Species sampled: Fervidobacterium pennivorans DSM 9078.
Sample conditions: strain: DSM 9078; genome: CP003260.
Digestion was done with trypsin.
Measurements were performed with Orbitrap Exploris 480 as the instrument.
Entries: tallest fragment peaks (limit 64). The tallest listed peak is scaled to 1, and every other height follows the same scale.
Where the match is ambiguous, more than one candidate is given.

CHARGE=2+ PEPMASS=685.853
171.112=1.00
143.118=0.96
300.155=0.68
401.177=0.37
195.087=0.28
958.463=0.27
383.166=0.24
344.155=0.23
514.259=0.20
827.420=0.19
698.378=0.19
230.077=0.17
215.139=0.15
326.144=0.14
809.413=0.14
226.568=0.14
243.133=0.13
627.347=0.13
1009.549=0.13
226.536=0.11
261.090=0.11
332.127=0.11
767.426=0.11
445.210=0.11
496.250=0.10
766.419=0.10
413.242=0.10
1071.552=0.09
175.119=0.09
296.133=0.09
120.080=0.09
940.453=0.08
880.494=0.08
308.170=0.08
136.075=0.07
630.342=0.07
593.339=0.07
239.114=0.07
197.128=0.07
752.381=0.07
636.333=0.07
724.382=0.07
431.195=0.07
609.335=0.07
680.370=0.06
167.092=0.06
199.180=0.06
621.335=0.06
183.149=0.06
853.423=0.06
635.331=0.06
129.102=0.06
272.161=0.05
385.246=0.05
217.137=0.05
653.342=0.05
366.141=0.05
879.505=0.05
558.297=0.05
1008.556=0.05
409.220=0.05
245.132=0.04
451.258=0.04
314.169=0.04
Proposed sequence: GLEIMEALIGHTS, probability 99%
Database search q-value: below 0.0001; Taxon: Fervidobacterium pennivorans; Specificity: one end was not made by the enzyme
Annotation:
| m/z | ion |
|---|---|
| 143.118 | a2 |
| 167.092 | int. GH-CO |
| 171.112 | b2 |
| 195.087 | int. GH |
| 215.139 | int. LE-CO |
| 217.137 | int. IM-CO |
| 239.114 | int. HT |
| 243.133 | int. LE |
| 245.132 | int. IM |
| 261.090 | int. ME |
| 272.161 | a3 |
| 296.133 | int. GHT |
| 300.155 | b3 |
| 308.170 | int. IGH |
| 314.169 | int. EAL |
| 326.144 | y3-H2O |
| 332.127 | int. MEA |
| 344.155 | y3 |
| 383.166 | y4-H2O |
| 385.246 | a4 |
| 401.177 | y4 |
| 409.220 | int. IGHT |
| 413.242 | b4 |
| 445.210 | int. IMEA |
| 496.250 | y5-H2O |
| 514.259 | y5 |
| 609.335 | y6-H2O |
| 627.347 | y6 |
| 680.370 | y7-H2O |
| 698.378 | y7 |
| 809.413 | y8-H2O |
| 827.420 | y8 |
| 940.453 | y9-H2O |
| 958.463 | y9 |
| 1009.549 | b10-H2O |
| 1071.552 | y10 |